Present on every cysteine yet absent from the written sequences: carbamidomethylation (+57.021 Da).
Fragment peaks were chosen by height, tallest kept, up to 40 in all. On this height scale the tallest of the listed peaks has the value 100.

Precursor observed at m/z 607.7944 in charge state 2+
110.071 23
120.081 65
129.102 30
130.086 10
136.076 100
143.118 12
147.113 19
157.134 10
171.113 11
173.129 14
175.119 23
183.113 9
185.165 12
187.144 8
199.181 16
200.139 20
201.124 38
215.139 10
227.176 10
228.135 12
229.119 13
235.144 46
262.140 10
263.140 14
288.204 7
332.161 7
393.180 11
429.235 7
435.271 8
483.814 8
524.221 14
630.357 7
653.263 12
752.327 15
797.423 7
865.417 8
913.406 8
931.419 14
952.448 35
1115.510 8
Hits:
1) VYSLVEMMDK | 99%
Mods: none
Elemental formula: C53H87N11O17S2
Calculated monoisotopic mass: 1213.5723 Da
Mass error: +1.6 ppm
Bond coverage: 9 of 9
Neutral mass: 1213.574 Da
Residues the ladder does not order: none
Matched peaks: 129.102 [y1-H2O]; 130.086 [y1-NH3]; 136.076 [imm Y]; 147.113 [y1]; 173.129 [int SL-CO]; 183.113 [int SL-H2O]; 201.124 [int SL]; 229.119 [int VE]; 235.144 [a2]; 262.140 [y2]; 263.140 [b2]; 332.161 [b3-H2O]; 393.180 [y3]; 429.235 [int SLVE]; 524.221 [y4]; 653.263 [y5]; 752.327 [y6]; 865.417 [y7]; 952.448 [y8]; 1115.510 [y9]

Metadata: The digest was prepared with trypsin. Run on Orbitrap Exploris 480, fragmented with HCD.